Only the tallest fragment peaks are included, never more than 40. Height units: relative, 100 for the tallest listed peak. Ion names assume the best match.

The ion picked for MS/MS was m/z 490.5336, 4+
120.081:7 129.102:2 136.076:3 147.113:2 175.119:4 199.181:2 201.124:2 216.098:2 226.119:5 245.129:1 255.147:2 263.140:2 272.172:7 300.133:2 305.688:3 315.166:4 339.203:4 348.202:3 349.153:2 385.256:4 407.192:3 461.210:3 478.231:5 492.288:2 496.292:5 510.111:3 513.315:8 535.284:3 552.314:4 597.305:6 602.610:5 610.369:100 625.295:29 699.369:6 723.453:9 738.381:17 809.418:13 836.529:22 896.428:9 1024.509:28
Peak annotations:
* 175.119 = y1
* 272.172 = y2
* 385.256 = y3
* 513.315 = y4
* 610.369 = y5
* 305.688 = y5^2+
* 723.453 = y6
* 836.529 = y7
* 407.192 = b3
* 478.231 = b4
* 625.295 = b5
* 738.381 = b6
* 809.418 = b7
* 1024.509 = b9
* 255.147 = y2-17
* 496.292 = y4-17
* 597.305 = a5
* 216.098 = int SQ
* 226.119 = int PQ
* 315.166 = int SQV
* 339.203 = int IPQ
* 120.081 = imm. F
* 136.076 = imm. Y
Rank 1: KYDAFLASQVLIPQIPR, near certain, 99%
Modified residues: none; Molecular formula: C92H147N23O24; Explained intensity: 85%; Species: Toxoplasma gondii; Measured neutral mass: 1958.105 Da; Residues the ladder does not order: K1-D3, S8-Q9

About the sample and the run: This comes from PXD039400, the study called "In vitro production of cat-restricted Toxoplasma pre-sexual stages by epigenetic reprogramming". Organisms in this study: Homo sapiens and Toxoplasma gondii RH. Conditions of this sample: strain: RH AP2XII-1 mAID / AP2XI-2 mAID; material: infected human foreskin fibroblast cells; genotype: AP2XII-1 and AP2XI-2 conditional double knockdown (auxin-inducible degron); treatment: indole-3-acetic acid (AP2 depletion); time: 48 h; medium: DMEM with 10% fetal bovine serum. Enzyme: trypsin. Spectra were acquired on Q Exactive HF.